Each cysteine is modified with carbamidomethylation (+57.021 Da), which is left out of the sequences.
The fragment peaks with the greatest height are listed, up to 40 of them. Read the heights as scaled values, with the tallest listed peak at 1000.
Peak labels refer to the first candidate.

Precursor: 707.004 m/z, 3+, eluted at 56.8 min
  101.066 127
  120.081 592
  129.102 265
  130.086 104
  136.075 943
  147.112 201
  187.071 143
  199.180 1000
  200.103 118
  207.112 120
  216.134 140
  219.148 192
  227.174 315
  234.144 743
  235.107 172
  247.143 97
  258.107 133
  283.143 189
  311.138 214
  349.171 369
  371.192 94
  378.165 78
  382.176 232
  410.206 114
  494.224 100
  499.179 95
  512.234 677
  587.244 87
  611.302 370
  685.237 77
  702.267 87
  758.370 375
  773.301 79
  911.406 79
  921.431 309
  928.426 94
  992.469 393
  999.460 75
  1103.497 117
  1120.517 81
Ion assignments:
120.081  imm(F)
129.102  y1-18
130.086  y1-17
136.075  imm(Y)
147.112  y1
187.071  GE internal
199.180  a2
200.103  AQ internal
207.112  AY-28 internal
216.134  y2-18
219.148  FV-28 internal
227.174  b2
234.144  y2
235.107  AY internal
247.143  FV internal
258.107  GEA internal
283.143  YF-28 internal
311.138  YF internal
349.171  y3
371.192  IGEA internal
378.165  VYD internal
382.176  AYF internal
410.206  YFV internal
494.224  y4-18
512.234  y4
611.302  y5
758.370  y6
911.406  b9-17
921.431  y7
928.426  b9
992.469  y8
1103.497  y9-17
1120.517  y9
Assignment: IIGEATDNNAQAYFVYDSK
Match probability: 99%
Alternative assignments: n/a
Modified residues: none
Chemical formula: C94H139N23O33
Protein: Pyruvate:ferredoxin (Flavodoxin) oxidoreductase (HMPREF9195_00206, A0AA87NRN2)
Order not shown by the fragments: G3-N9

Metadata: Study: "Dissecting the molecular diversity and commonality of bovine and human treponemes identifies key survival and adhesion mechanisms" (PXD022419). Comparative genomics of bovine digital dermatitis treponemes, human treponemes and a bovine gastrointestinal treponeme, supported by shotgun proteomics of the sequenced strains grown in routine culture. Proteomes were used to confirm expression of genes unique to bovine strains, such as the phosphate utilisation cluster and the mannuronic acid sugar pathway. Digestion was done with trypsin. The data come from Q Exactive.